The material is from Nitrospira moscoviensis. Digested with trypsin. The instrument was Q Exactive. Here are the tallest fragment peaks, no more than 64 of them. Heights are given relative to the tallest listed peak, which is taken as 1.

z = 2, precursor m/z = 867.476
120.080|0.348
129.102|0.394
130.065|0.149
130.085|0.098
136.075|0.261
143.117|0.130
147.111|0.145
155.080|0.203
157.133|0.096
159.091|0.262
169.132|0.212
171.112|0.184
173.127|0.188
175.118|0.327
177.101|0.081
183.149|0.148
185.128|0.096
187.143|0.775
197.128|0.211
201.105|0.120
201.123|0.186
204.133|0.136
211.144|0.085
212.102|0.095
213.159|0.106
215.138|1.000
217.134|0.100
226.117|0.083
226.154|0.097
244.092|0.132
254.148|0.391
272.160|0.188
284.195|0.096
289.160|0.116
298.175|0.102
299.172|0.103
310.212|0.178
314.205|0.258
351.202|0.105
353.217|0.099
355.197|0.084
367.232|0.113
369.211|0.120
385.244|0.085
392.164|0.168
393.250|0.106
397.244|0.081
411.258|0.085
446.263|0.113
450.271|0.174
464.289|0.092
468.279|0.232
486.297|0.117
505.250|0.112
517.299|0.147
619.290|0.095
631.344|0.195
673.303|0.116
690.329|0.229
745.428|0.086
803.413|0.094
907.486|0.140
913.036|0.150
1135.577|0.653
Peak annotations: 129.102 y1-H2O+, 130.085 y1-NH3+, 136.075 imm Y, 143.117 internal VA-CO, 147.111 y1+, 157.133 internal AL-CO, 171.112 internal VA, 183.149 internal LP-CO, 185.128 internal AL, 187.143 a2+, 197.128 b2-H2O+, 204.133 y2+, 211.144 internal LP, 213.159 internal LV, 215.138 b2+, 254.148 internal VAT-H2O, 272.160 internal VAT, 284.195 internal LVA, 299.172 internal LNA, 314.205 b3+, 367.232 b4-H2O+, 385.244 b4+, 392.164 internal PMY, 446.263 y4+, 468.279 b5-H2O+, 486.297 b5+, 505.250 internal LPMY, 517.299 y5+, 619.290 internal PMYLN, 631.344 y6+, 690.329 internal PMYLNA, 907.486 y8+, 1135.577 y10+
Assignment: TLVATLPMYLNALEGK [very high, 99%]
Mods: none
Molecular formula: C79H132N18O23S
Explained intensity: 63%
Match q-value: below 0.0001